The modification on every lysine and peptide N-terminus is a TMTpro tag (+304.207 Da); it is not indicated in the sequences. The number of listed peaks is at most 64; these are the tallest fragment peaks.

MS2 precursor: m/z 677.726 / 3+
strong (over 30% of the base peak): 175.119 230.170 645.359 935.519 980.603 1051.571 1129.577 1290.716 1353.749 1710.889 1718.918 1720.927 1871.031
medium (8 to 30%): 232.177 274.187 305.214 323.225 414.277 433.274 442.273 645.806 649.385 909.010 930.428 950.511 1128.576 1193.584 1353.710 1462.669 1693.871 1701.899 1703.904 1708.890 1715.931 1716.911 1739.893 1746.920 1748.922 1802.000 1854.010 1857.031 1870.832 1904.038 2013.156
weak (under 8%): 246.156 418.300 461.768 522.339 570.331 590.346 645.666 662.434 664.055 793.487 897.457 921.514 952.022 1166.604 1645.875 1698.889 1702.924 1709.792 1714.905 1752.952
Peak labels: y1 at 175.119; y2 at 246.156; y4 at 793.487; y5^2 at 461.768; y6 at 1051.571; y7 at 1166.604; b1 at 433.274; b3 at 980.603; b6 at 1353.710; intact tag at 305.214
Match: QKDEEDKAR - almost certain
Explained intensity: 17%
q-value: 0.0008
Source protein: AH receptor-interacting protein (Aip, O08915)
Organism: Mus musculus
Neutral mass: 2030.156 Da
Order not fixed by the main ion series: none

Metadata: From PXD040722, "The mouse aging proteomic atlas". Origin (species): Mus musculus. Proteomic atlas of aging across eight mouse tissues (aorta, brain, heart, kidney, liver, lung, gastrocnemius muscle, abdominal skin) from male mice aged 6, 15, 24 and 30 months, with 4 biological replicates per age. Whole-tissue lysates and, for five tissues, a low-soluble protein-enriched fraction were analysed with TMT16plex labelling, so each multiplexed run combines all ages. Sample conditions: strain: C57BL/6J; genotype: wild type; mixed in run: ages 6, 15, 24 and 30 months. The proteins had been digested by trypsin. The instrument in this experiment was Orbitrap Fusion Lumos.